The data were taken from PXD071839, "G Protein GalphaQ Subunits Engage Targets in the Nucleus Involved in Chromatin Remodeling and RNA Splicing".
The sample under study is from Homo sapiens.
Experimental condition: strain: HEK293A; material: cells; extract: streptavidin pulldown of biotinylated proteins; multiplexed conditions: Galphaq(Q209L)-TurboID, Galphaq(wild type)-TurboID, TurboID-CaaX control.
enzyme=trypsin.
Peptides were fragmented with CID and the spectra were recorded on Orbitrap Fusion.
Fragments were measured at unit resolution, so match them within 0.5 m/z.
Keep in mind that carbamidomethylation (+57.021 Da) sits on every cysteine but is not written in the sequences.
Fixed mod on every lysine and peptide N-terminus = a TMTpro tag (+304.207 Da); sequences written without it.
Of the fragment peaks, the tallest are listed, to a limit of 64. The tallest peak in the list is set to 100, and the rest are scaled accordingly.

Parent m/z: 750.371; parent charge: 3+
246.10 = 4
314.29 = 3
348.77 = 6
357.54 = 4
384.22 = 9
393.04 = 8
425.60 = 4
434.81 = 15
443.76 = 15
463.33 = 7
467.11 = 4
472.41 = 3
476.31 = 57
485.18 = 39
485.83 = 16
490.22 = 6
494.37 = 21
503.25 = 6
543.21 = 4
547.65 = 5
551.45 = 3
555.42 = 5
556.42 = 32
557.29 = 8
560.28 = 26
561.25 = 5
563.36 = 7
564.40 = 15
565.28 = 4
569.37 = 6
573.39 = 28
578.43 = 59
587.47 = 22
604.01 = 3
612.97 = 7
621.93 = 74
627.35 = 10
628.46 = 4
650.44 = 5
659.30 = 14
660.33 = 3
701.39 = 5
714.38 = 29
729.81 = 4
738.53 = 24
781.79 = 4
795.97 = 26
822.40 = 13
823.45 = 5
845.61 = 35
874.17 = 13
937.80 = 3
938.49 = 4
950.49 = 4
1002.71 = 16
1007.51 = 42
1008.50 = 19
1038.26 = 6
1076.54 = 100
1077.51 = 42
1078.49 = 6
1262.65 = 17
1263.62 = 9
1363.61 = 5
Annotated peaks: 246.10 (y2); 503.25 (y5); 560.28 (y6); 659.30 (y7); 822.40 (y8); 950.49 (y9); 1007.51 (y10); 587.47 (y17+++); 490.22 (b2); 627.35 (b3); 314.29 (b3++); 348.77 (b4++); 384.22 (b5++); 434.81 (b6++); 578.43 (b8++); 621.93 (b9++); 650.44 (b10++); 714.38 (b11++); 795.97 (b12++); 845.61 (b13++); 874.17 (b14++); 1002.71 (b17++); 1038.26 (b18++); 543.21 (y6-NH3); 1262.65 (y12-H2O); 1363.61 (y13-H2O); 472.41 (b2-H2O); 612.97 (b9-H2O++); 485.18 (b7++ or y5-H2O); 561.25 (y6 isotope); 628.46 (b3 isotope); 660.33 (y7 isotope); 823.45 (y8 isotope); 1008.50 (y10 isotope); 1263.62 (y12-H2O isotope)
Top hit: NAHS[Dehydrated]ATTWSGQYVGGAEAR
How sure: 40%
Other candidates: NAHSATTWS[Dehydrated]GQYVGGAEAR (confidence 30%); NAHSATT[Dehydrated]WSGQYVGGAEAR (confidence 10%); anything else (confidence 20%)
Protein match: Streptavidin (P22629); Position in protein: 109-127; Measured neutral mass: 2248.091 Da